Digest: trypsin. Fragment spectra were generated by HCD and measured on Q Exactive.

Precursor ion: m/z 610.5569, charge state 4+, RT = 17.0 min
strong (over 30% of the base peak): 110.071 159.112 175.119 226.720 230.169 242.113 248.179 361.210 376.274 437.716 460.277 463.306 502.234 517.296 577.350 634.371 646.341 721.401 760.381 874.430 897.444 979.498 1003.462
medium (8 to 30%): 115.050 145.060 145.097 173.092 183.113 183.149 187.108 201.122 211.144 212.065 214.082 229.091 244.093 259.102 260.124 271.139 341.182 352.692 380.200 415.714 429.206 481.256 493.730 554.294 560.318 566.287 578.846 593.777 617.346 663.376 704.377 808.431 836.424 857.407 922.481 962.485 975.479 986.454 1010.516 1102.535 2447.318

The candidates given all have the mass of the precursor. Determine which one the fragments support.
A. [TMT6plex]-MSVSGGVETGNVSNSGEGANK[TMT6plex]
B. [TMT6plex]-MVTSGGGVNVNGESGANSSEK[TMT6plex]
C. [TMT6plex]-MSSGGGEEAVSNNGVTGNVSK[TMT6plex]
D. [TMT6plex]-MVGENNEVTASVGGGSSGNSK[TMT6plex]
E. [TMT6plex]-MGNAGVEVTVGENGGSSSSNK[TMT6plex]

[TMT6plex]-MVGENNEVTASVGGGSSGNSK[TMT6plex], labeled D. Series b and y, matched ions: 2 for A, 4 for B, 3 for C, 17 for D and 3 for E.

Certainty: 99%
Ions assigned: 115.05 internal GG, 145.06 internal GS, 145.10 internal TA-CO, 159.11 internal SV-CO, 173.09 internal TA, 183.11 internal VT-H2O, 187.11 internal SV, 201.12 internal VT, 229.09 internal NN, 230.17 tag ion, 242.11 internal TAS-H2O, 244.09 internal EN, 259.10 internal SGN, 260.12 internal TAS, 271.14 internal VGGG, 352.69 y5-NH3++, 361.21 b1, 376.27 y1, 460.28 b2, 463.31 y2, 517.30 b3, 560.32 y3-NH3, 577.35 y3, 617.35 y4-NH3, 634.37 y4, 646.34 b4, 704.38 y5-NH3, 721.40 y5, 760.38 b5, 808.43 y6, 857.41 b6-NH3, 874.43 b6, 897.44 y17++, 922.48 y8, 975.48 a7, 979.50 y9, 1003.46 b7, 1102.54 b8